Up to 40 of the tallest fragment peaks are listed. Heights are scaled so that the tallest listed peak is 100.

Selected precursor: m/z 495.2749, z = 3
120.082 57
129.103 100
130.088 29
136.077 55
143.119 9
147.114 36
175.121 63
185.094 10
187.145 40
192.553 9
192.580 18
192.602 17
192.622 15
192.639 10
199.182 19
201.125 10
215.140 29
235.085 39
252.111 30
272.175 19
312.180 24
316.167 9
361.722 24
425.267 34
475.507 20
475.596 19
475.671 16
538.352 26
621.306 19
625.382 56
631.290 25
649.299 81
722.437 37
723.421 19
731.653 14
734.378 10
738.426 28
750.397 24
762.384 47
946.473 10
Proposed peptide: EFRSELPSLIHR
Certainty: almost certain
Alternative assignments: n/a
Modifications: none; Molecular formula: C66H106N20O19; Calculated monoisotopic mass: 1482.7943 Da; Mass error: +5.8 ppm; Intensity explained: 45%; Bonds covered: 7 of 11; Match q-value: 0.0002; Source protein: DNA repair endonuclease XPF (ERCC4, Q92889); Location: 690-701; Neutral mass: 1482.803 Da; Order not shown by the fragments: E1-E5
Fragment annotation: immonium F = 120.082; y1 = 175.121; int(PS) = 185.094; int(SL) = 201.125; y2 = 312.180; y6++ = 361.722; y3 = 425.267; y4 = 538.352; a5 = 621.306; y5 = 625.382; b5-H2O = 631.290; b5 = 649.299; y6 = 722.437; b6 = 762.384; b8 = 946.473

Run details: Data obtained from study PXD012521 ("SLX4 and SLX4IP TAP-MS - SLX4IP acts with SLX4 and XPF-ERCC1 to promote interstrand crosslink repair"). This one is from Homo sapiens. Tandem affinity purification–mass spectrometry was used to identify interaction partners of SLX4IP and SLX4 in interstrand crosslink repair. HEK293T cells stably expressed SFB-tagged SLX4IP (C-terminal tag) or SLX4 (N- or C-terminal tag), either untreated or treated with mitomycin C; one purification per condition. Sample details: strain: HEK293T; material: cells; treatment: mitomycin C; dose: 100 ng/ml; time: 24 h; extract: tandem affinity purification (streptavidin and S-protein beads). For digestion, trypsin was used. Fragmentation: HCD; instrument: Q Exactive.